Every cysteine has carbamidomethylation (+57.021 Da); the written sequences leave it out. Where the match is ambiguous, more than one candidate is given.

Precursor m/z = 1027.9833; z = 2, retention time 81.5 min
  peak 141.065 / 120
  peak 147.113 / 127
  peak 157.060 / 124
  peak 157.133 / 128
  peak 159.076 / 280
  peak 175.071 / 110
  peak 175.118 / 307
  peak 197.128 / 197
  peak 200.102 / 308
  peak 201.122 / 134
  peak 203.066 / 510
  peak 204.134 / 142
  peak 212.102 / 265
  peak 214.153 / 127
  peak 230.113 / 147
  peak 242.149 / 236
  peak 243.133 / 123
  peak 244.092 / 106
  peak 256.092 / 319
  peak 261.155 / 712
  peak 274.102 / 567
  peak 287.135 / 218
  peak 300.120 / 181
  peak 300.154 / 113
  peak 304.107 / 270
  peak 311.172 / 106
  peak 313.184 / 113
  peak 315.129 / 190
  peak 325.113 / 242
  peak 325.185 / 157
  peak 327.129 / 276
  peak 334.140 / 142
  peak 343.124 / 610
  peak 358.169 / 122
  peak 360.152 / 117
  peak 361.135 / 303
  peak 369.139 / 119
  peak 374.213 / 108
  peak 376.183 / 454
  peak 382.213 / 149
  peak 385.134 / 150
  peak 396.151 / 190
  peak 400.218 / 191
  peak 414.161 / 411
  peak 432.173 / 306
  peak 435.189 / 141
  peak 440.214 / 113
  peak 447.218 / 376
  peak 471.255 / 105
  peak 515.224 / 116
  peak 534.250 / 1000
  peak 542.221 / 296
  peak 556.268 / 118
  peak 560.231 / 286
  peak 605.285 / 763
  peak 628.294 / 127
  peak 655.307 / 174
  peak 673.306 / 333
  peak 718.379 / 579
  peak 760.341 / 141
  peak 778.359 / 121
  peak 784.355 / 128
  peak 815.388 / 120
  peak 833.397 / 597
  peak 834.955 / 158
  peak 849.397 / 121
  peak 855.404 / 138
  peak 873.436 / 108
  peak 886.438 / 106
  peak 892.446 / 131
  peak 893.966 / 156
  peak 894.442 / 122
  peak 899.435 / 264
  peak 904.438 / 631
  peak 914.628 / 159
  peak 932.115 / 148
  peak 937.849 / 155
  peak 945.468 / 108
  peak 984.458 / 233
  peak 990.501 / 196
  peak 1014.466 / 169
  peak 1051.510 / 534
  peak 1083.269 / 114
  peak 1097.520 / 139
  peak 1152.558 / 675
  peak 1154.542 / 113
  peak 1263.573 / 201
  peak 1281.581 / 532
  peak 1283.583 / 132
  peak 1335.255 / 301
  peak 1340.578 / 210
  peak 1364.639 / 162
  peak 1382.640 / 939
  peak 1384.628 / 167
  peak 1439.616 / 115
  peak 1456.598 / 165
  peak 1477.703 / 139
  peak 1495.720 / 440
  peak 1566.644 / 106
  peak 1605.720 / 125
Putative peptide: SDASAQLTETFADLASADGGK (confident, 99%)
Modified residues: none
Monoisotopic mass: 2053.9440 Da
Precursor error: +3.9 ppm
Intensity explained: 67%
Bonds covered: 20 of 20
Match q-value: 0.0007
Source protein: Thioredoxin (MSMEI_4791, I7GED5)
Residues: 69-89
Organism: Mycolicibacterium smegmatis
Residues the ladder does not order: none
Identified fragments:
141.065 internal AS-H2O
147.113 y1
159.076 internal AS
175.071 a2
200.102 internal AQ
203.066 b2
204.134 y2
212.102 internal ASA-H2O
214.153 internal QL-CO
230.113 internal ASA
242.149 internal QL
244.092 internal ADG
256.092 b3-H2O
261.155 y3
274.102 b3
287.135 internal SAQ
300.154 internal ADL
313.184 internal AQL
334.140 internal FAD
343.124 b4-H2O
358.169 y4-H2O
361.135 b4
376.183 y4
400.218 internal SAQL
414.161 b5-H2O
432.173 b5
435.189 internal TFAD
447.218 y5
534.250 y6
542.221 b6-H2O
560.231 b6
605.285 y7
655.307 b7-H2O
673.306 b7
718.379 y8
815.388 y9-H2O
833.397 y9
886.438 y10-H2O
904.438 y10
984.458 y20^2
1051.510 y11
1152.558 y12
1263.573 y13-H2O
1281.581 y13
1364.639 y14-H2O
1382.640 y14
1477.703 y15-H2O
1495.720 y15

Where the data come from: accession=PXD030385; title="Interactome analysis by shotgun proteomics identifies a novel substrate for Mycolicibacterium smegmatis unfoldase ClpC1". Material from Mycolicibacterium smegmatis MC2 155 was analysed. The enzyme used for digestion was trypsin. The instrument used was Q Exactive.